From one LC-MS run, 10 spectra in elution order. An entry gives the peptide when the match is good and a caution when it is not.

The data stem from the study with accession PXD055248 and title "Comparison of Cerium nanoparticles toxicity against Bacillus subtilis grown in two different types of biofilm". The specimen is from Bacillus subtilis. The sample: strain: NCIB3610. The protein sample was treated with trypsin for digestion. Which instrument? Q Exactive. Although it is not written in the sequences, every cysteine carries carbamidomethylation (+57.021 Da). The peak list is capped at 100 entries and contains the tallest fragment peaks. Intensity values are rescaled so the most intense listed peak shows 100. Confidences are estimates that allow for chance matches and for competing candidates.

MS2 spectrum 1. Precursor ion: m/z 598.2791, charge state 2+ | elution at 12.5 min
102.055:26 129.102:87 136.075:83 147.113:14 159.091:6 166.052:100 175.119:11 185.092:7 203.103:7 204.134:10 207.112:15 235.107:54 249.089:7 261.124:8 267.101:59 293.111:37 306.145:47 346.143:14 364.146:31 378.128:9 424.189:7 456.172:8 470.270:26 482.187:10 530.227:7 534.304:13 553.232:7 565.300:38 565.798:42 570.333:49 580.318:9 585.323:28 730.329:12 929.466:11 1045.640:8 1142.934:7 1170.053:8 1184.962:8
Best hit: no confident match

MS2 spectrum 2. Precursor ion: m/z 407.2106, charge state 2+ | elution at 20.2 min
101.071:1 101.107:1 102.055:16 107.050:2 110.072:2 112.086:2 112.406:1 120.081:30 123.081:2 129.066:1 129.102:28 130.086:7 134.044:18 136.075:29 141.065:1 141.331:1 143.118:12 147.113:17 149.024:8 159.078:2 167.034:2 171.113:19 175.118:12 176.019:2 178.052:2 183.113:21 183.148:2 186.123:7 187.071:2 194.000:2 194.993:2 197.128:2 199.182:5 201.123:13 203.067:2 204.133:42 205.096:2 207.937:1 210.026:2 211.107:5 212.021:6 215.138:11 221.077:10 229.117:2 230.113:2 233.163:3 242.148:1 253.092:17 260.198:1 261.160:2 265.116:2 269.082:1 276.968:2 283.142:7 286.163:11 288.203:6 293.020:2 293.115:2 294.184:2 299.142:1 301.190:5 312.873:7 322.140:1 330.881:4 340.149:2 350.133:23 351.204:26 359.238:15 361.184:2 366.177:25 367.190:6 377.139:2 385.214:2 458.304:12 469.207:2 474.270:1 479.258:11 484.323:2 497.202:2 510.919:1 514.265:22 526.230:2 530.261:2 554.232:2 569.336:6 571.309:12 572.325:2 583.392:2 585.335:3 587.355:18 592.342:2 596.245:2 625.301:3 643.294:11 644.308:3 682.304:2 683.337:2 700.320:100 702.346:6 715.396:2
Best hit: IGEYFGK (confidence 95%)
What each peak is:
- 101.107: imm. K
- 102.055: imm. E
- 120.081: imm. F
- 129.102: y1-H2O
- 130.086: y1-NH3
- 136.075: imm. Y
- 143.118: a2
- 147.113: y1
- 171.113: b2
- 186.123: y2-H2O
- 204.133: y2
- 350.133: internal GEY
- 351.204: y3
- 497.202: internal GEYF
- 514.265: y4
- 625.301: y5-H2O
- 700.320: y6

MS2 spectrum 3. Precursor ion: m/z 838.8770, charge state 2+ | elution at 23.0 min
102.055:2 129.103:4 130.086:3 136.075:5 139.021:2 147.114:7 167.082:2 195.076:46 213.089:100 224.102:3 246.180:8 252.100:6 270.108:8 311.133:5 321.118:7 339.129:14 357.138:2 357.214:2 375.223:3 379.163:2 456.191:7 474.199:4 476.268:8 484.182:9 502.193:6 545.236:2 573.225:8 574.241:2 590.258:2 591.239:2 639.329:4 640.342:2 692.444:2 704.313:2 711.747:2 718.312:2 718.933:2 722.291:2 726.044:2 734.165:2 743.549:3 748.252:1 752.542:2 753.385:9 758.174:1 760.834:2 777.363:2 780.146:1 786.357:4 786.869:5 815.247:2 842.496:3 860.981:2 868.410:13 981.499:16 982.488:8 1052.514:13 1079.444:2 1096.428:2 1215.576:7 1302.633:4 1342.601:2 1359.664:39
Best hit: no reliable match

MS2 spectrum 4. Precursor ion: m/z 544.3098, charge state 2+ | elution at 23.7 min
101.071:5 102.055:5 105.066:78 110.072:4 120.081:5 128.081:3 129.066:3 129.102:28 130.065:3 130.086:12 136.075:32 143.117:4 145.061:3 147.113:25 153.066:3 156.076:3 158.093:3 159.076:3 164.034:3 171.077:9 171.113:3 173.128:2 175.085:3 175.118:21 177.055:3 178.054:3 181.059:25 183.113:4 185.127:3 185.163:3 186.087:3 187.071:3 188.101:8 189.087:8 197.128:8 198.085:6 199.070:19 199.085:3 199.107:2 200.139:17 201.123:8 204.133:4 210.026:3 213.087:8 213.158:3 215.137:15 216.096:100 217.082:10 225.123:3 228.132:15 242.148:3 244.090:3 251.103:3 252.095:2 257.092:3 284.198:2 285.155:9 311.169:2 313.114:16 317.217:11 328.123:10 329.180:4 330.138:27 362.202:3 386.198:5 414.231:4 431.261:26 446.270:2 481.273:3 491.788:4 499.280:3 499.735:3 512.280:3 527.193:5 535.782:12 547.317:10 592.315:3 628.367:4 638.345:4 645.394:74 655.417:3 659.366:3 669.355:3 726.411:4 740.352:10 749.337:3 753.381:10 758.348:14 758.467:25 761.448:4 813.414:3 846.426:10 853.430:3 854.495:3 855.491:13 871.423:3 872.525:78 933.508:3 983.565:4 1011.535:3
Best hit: SQNITINGIK (confidence 95%)
What each peak is:
- 101.071: imm. Q
- 129.102: y1-H2O
- 130.086: y1-NH3
- 143.117: internal GI-CO
- 147.113: y1
- 171.113: internal GI
- 188.101: a2
- 197.128: internal IT-H2O
- 198.085: b2-H2O
- 199.070: b2-NH3
- 200.139: internal NI-CO
- 215.137: internal IT
- 216.096: b2
- 228.132: internal NI
- 285.155: internal ING
- 311.169: internal NIT-H2O
- 313.114: b3-NH3
- 317.217: y3
- 329.180: internal NIT
- 330.138: b3
- 414.231: y4-NH3
- 431.261: y4
- 491.788: y9-H2O 2+
- 628.367: y6-NH3
- 645.394: y6
- 753.381: b7-H2O
- 758.467: y7
- 854.495: y8-H2O
- 855.491: y8-NH3
- 872.525: y8
- 983.565: y9-NH3

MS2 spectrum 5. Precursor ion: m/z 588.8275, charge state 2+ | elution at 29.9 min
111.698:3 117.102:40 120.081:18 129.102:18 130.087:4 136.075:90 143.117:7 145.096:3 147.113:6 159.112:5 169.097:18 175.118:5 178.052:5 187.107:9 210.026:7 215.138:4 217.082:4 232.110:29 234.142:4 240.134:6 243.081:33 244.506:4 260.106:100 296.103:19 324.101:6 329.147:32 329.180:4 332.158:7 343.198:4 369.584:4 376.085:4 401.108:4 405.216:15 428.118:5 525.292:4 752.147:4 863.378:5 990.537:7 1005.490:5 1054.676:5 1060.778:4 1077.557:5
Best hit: VSSSLQEVLSK (confidence 65%)
What each peak is:
- 129.102: y1-H2O
- 130.087: y1-NH3
- 147.113: y1
- 159.112: a2
- 169.097: b2-H2O
- 187.107: b2
- 234.142: y2
- 343.198: y6-H2O 2+
- 990.537: y9
- 1077.557: y10

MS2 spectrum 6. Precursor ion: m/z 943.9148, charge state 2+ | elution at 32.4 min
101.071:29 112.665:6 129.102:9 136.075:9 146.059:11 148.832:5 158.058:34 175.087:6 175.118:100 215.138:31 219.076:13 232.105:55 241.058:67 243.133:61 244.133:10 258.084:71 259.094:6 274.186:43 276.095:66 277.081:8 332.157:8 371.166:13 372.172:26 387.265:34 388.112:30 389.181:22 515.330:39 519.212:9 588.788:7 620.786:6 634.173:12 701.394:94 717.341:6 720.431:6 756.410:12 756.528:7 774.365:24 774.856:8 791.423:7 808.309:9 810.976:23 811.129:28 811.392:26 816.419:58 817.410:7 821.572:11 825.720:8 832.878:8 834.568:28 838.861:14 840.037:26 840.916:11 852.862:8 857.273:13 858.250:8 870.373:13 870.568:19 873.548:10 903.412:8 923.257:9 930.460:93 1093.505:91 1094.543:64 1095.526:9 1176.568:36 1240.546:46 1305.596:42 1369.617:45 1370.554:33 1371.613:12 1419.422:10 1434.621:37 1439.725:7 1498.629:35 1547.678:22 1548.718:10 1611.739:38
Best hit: none found

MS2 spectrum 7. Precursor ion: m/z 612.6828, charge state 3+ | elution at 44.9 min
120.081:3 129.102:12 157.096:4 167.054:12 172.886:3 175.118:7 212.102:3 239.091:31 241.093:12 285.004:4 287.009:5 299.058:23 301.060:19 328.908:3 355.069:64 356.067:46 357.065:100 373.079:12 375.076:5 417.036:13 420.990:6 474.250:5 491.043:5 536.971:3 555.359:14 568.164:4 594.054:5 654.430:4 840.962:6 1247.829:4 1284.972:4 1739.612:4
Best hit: GVDQIRPLSSEVGLLPR (confidence 75%)
What each peak is:
- 129.102: a2
- 157.096: b2
- 175.118: y1
- 555.359: y5
- 654.430: y6

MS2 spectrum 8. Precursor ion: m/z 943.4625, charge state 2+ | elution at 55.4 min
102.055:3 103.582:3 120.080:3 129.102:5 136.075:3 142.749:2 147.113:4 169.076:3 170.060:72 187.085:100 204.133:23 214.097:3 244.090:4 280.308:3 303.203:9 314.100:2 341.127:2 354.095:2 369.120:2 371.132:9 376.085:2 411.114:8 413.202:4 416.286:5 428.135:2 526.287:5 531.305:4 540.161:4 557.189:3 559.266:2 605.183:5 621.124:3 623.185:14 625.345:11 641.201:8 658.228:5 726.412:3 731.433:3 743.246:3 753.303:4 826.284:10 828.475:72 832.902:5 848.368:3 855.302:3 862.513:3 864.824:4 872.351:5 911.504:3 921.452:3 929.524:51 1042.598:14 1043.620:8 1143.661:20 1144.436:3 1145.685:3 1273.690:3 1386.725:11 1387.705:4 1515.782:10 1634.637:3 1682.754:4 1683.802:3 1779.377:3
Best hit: unknown

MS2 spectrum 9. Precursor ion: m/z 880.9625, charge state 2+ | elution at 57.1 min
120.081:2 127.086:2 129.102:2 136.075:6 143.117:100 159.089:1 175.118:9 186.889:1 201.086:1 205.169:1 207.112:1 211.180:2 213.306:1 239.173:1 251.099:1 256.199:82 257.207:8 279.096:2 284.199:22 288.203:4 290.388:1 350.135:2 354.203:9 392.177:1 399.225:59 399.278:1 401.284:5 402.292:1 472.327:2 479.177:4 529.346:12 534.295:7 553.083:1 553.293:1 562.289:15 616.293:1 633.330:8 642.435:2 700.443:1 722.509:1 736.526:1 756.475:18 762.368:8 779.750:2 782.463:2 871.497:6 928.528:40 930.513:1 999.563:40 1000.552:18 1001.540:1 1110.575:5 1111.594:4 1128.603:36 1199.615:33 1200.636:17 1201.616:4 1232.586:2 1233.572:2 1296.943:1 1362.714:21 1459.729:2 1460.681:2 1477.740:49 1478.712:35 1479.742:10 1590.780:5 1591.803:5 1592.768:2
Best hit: unknown

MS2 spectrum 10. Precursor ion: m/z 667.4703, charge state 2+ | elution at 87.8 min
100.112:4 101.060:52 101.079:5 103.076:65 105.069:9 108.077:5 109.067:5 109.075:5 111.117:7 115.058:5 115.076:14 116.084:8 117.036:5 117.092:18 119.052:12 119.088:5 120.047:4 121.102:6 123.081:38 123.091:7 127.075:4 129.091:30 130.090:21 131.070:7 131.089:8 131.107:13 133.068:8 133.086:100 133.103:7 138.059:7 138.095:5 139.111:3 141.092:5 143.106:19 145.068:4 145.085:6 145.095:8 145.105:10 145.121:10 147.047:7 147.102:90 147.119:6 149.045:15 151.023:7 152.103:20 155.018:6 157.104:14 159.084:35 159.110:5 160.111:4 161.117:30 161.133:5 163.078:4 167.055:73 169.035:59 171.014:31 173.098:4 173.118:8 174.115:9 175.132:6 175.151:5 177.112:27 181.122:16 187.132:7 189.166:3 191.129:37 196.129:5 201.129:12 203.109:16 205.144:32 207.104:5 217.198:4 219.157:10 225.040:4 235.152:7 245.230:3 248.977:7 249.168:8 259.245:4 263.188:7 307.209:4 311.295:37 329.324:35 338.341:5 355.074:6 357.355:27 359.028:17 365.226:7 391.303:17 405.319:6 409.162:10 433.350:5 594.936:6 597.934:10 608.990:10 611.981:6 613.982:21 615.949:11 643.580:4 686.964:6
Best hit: unidentified